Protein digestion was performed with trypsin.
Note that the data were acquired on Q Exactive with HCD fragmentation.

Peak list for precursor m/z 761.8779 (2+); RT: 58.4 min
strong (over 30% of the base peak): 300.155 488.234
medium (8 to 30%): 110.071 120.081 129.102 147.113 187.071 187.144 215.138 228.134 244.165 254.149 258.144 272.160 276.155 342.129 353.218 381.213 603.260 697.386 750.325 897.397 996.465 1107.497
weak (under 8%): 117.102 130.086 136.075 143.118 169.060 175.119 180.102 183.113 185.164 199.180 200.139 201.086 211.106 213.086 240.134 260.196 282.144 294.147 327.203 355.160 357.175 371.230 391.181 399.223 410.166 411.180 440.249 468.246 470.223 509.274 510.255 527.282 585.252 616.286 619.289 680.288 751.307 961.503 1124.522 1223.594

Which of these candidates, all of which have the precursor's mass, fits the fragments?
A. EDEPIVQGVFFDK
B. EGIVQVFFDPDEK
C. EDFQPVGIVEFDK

Option B. How many b and y ions match? 1 for A, 14 for B and 1 for C.

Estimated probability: 99%
Annotation: 147.113 y1 +K | 276.155 y2 +E | 391.181 y3 +D | 488.234 y4 +P | 603.260 y5 +D | 750.325 y6 +F | 897.397 y7 +F | 996.465 y8 +V | 1124.522 y9 +Q | 1223.594 y10 +V | 187.071 b2 +EG | 300.155 b3 +I | 399.223 b4 +V | 527.282 b5 +Q | 129.102 y1-H2O | 130.086 y1-NH3 | 258.144 y2-H2O | 470.223 y4-H2O | 585.252 y5-H2O | 1107.497 y9-NH3 | 169.060 b2-H2O | 282.144 b3-H2O | 381.213 b4-H2O | 509.274 b5-H2O | 510.255 b5-NH3 | 272.160 a3 | 371.230 a4 | 200.139 internal VQ-CO | 213.086 internal DP | 228.134 internal VQ | 327.203 internal VQV | 342.129 internal PDE | 120.081 imm F